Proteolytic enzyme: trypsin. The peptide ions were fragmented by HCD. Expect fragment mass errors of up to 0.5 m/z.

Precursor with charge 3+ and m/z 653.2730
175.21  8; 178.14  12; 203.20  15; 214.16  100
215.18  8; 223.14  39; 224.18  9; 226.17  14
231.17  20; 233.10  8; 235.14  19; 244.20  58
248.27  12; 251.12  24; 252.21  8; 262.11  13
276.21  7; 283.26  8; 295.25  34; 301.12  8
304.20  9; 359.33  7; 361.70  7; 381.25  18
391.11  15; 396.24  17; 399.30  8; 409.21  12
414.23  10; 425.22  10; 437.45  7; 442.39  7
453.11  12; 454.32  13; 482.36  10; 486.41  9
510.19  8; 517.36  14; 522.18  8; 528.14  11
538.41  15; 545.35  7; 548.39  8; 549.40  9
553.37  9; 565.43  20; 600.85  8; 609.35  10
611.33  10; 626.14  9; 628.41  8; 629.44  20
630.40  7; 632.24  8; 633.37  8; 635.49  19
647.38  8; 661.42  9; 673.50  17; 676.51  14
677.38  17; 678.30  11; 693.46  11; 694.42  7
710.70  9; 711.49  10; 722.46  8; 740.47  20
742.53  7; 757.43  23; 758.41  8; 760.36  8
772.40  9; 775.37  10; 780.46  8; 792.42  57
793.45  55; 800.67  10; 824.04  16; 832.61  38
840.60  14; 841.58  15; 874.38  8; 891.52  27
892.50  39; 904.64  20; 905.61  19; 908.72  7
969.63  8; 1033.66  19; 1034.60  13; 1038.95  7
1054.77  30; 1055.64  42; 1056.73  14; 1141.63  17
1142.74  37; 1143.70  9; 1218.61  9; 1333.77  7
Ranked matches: {"FM[Oxidation]NESDGQEFQM[Oxidation]THPK": 0.99}
Chemical formula: C82H120N22O30S2
Monoisotopic mass: 1956.7982 Da
Precursor error: -0.5 ppm
Source protein: Uncharacterized protein (DR_0355, Q9RXF8)
Taxon: Deinococcus radiodurans
Precursor neutral mass: 1956.797 Da
Explained peaks:
244.20,y(2)
832.61,y(14)++
295.25,b(2)
757.43,y(6)
740.47,b(6) or y(6)-NH3
904.64,y(7)
629.44,y(5)
1033.66,y(8)
381.25,y(3) or a(3)
538.41,b(4)
517.36,y(8)++ or y(13)+++
1034.60,y(8) isotope
409.21,b(3)
528.14,b(9)++
482.36,y(4)
775.37,y(13)++
1218.61,y(10)
758.41,y(6) isotope
780.46,b(7)-NH3 or b(13)-H2O++
722.46,b(6)-H2O
630.40,y(5) isotope
1333.77,y(11)